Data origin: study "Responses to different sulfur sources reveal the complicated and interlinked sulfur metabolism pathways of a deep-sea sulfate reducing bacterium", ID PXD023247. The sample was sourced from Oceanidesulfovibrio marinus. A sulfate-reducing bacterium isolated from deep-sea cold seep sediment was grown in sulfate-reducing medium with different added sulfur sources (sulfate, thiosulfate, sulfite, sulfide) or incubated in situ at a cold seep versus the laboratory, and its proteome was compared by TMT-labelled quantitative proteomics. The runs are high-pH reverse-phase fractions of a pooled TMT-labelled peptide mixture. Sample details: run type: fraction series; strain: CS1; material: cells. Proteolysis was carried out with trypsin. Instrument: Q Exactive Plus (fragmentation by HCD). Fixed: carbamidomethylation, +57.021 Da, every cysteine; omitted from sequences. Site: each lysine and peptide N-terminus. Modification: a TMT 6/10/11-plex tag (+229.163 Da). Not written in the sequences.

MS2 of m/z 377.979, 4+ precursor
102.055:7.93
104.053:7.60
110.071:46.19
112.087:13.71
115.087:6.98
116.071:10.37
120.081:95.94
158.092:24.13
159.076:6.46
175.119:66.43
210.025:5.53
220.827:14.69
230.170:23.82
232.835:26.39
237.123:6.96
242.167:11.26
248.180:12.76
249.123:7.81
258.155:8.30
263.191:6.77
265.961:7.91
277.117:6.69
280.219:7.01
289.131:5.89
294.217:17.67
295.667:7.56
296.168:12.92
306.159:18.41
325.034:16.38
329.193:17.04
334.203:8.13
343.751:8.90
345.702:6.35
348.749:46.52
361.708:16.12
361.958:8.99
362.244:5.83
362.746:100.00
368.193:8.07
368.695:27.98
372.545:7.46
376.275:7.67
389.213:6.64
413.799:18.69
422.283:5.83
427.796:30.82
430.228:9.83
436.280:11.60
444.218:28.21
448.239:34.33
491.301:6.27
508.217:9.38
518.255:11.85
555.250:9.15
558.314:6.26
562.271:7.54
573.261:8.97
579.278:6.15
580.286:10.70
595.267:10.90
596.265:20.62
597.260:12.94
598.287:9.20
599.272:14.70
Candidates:
1. KVPAHEVDR, 99%
Formula: C61[13C]8H115N17[15N]2O18; Protein match: ABC transporter ATP-binding protein (DQK91_16810, A0A6P1ZE91); Location: 110-118; Residues the ladder does not order: P3-A4, V7-D8
Assigned peaks: y_1 (175.119) | imm(H) (110.071) | b_4^2+ (427.796) | y_1-NH3 (158.092) | tag ion (230.170) | b_1^2+ (294.217) | imm(R-NH3) (112.087) | y_4 (518.255) | b_2^2+ (343.751) | imm(E) (102.055) | y_3 (389.213)